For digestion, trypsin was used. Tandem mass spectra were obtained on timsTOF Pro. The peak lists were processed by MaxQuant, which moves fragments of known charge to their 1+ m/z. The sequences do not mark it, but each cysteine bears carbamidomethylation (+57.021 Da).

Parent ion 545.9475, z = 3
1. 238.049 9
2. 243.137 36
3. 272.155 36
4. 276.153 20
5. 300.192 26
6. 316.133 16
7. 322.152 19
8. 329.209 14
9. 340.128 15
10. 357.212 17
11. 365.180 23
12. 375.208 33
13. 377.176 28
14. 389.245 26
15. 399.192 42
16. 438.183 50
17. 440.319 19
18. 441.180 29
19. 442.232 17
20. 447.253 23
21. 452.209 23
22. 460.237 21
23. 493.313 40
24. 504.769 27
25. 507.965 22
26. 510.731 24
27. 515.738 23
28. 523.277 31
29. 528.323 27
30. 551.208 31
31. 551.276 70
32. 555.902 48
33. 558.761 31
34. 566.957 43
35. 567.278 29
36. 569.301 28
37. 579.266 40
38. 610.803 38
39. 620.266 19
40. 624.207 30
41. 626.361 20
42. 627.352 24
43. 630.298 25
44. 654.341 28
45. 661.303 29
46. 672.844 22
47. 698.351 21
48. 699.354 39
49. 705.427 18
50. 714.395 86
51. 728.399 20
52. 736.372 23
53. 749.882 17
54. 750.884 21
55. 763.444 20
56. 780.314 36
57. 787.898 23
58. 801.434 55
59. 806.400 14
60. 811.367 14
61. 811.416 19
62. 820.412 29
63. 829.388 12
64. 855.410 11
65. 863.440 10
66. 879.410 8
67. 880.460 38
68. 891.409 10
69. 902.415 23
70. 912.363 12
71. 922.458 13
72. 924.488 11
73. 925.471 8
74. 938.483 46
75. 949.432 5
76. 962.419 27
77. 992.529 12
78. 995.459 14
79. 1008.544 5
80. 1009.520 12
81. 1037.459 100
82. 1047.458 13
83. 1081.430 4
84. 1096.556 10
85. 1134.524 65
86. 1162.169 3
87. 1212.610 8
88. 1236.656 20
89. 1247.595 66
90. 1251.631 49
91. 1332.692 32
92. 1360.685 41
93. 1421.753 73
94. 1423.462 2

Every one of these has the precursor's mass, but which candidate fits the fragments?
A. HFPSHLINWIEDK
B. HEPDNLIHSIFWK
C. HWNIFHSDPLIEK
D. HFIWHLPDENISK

Choose C, HWNIFHSDPLIEK.

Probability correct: 99%
Marked peaks:
276.15: y2
389.25: y3
300.19: y5++
714.40: y6
801.43: y7
938.48: y8
749.88: y12++
438.18: b3
551.28: b4
698.35: b5
1037.46: b8
1134.52: b9
1247.60: b10
1360.69: b11
558.76: b9-H2O++
736.37: b12-H2O++
523.28: a4
1332.69: a11